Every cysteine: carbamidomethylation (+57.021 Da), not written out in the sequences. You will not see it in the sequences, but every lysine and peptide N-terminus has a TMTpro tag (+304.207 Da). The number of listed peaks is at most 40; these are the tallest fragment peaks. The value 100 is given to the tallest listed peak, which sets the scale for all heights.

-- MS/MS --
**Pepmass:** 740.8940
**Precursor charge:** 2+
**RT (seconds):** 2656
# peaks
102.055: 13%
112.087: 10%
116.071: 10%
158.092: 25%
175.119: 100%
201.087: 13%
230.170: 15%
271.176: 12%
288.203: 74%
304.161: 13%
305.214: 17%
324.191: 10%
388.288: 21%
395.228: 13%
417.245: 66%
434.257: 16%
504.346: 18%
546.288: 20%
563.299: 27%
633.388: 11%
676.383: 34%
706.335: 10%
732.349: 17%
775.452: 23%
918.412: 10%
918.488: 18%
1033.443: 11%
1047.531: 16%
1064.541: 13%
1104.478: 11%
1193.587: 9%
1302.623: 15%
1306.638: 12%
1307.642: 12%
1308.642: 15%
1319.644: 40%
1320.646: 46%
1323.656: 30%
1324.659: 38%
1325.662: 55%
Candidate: EELVSSDELR 99%
Chemical formula: C56[13C]7H106N14[15N]2O24
Theoretical neutral mass: 1479.7741 Da
Explained intensity: 52%
Backbone bonds with an ion: 7 of 9
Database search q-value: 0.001
Taxon: Homo sapiens
Order not fixed by the main ion series: S5-D7
Ions assigned: 175.119 = y_1; 288.203 = y_2; 417.245 = y_3; 676.383 = b_3; 563.299 = b_2; 158.092 = y_1-NH3; 775.452 = b_4; 918.488 = y_8; 305.214 = intact tag; 1047.531 = y_9; 434.257 = b_1; 102.055 = Imm-E; 1064.541 = b_7; 271.176 = y_2-NH3; 706.335 = y_6; 112.087 = Imm-R-NH3; 1193.587 = b_8

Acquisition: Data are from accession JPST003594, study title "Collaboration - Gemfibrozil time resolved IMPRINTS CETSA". The sample under study is from Homo sapiens. Time-resolved IMPRINTS-CETSA (thermal shift proteomics) study of PC3 prostate cancer cells treated with 1 mM gemfibrozil, to find proteins whose thermal stability changes over time after treatment. DMSO control and four treatment times (30 min, 2 h, 6 h, 12 h) in three biological replicates were TMT16-multiplexed per heating temperature and fractionated before LC-MS. Experimental condition: strain: PC3; fraction: 17. Peptides were produced with trypsin as the protease. Recorded with HCD fragmentation (instrument: Q Exactive).